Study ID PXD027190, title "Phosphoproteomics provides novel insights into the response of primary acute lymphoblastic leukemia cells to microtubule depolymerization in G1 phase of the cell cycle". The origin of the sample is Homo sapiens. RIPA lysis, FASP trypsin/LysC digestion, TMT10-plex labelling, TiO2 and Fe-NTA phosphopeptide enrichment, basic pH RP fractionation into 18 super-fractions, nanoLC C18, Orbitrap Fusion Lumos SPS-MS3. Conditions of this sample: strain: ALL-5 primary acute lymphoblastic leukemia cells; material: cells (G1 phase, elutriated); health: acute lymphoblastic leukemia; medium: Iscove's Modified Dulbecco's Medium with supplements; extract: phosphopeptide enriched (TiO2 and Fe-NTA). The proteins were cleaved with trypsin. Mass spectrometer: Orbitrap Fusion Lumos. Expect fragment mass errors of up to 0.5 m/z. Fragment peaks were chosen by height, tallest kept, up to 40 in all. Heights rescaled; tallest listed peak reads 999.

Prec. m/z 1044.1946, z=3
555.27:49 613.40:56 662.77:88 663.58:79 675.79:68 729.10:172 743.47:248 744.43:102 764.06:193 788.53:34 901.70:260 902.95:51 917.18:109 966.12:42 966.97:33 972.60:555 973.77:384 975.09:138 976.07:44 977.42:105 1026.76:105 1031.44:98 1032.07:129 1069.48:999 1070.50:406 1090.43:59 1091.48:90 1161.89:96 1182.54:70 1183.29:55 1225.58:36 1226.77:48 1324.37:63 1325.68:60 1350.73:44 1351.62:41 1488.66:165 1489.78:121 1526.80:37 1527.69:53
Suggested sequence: [TMT6plex]-TAPTSTIAPGVVMASS[Phospho]PALPTQPAEEAAR 0.75; or [TMT6plex]-TAPTSTIAPGVVMAS[Phospho]SPALPTQPAEEAAR 0.15
Too few site-determining ions to place the modification firmly.
From protein: Cyclic AMP-responsive element-binding protein 1 (CREB1, P16220)
Species: Homo sapiens
Measured neutral mass: 3129.562 Da
Annotated peaks under the best match: 743.47 y7; 1069.48 y10; 1182.54 y11; 1350.73 y13; 675.79 y13²⁺; 788.53 b6; 901.70 b7; 1225.58 b11; 1526.80 b14; 764.06 b14²⁺; 975.09 b18²⁺; 966.12 b18-H2O²⁺; 972.60 y9 or b8; 744.43 y7 13C; 1070.50 y10 13C